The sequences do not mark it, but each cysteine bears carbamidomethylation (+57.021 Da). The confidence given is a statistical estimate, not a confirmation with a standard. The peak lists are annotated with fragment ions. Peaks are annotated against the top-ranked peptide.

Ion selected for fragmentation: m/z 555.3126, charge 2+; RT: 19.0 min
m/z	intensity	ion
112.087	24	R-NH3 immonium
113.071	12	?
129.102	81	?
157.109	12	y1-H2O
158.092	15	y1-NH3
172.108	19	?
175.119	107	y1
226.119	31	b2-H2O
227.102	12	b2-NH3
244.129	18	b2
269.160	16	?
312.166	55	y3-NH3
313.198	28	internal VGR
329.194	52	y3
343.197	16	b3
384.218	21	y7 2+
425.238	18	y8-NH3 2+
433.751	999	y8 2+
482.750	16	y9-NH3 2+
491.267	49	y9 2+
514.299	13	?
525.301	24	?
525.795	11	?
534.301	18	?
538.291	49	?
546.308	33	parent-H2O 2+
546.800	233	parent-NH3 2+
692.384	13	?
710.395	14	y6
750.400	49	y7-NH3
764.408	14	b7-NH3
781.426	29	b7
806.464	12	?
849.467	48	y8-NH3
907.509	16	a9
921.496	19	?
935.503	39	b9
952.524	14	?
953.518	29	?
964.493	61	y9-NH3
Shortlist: {"KDVGRPQPGR": 0.99}
Modifications: none
Monoisotopic mass: 1108.6101 Da
Mass error: +0.5 ppm
Bonds covered: 6 of 9
From protein: Transgelin-2 (TAGLN2, P37802)
Taxon: Homo sapiens
Neutral mass: 1108.611 Da

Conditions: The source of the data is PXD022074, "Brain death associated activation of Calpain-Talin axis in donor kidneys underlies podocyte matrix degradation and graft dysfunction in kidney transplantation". Source species: Homo sapiens. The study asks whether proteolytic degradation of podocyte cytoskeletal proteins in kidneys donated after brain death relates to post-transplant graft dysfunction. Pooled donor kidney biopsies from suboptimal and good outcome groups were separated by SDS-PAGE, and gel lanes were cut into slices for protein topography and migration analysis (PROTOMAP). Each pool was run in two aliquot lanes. Experimental condition: run type: fraction series; material: kidney cortex biopsy, pooled; fraction: gel slice 20. Digest: trypsin. Recorded on Q Exactive HF.